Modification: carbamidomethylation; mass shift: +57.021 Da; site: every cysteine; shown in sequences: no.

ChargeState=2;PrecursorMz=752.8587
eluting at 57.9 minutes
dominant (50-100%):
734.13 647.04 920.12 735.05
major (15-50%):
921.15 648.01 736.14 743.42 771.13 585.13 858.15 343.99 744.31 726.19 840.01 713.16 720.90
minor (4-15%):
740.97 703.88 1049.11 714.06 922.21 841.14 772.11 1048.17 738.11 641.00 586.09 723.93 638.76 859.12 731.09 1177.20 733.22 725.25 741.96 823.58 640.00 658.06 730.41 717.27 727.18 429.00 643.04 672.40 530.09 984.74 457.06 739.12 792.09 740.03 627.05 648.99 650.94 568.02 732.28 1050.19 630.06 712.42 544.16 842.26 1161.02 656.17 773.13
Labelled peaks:
y(5): 647.04
y(6) +S: 734.13
y(7) +W: 920.12
y(8) +Q: 1048.17
y(10)(2+) +DL: 638.76
b(3) +IDD: 343.99
b(4) +L: 457.06
b(5) +Q: 585.13
b(6) +W: 771.13
b(7) +S: 858.15
b(5)-NH3: 568.02
a(4): 429.00
b(5) isotope: 586.09
y(5) isotope: 648.01
y(6) isotope: 735.05
b(6) isotope: 772.11
b(7) isotope: 859.12
Candidate peptides:
#1 IDDLQWSPDM(+15.99)LR (prob. 99%)
PTMs: oxidation on M10; Calculated monoisotopic mass: 1503.7028 Da; Share of listed intensity explained: 49%; Bond coverage: 6 of 11; Observed mass: 1503.703 Da; Stretches of unproven order: I1-D2, P8-R12

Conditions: Proteolysis: trypsin. Acquired with CID fragmentation. Low-resolution MS/MS; allow 0.5 m/z on fragment masses.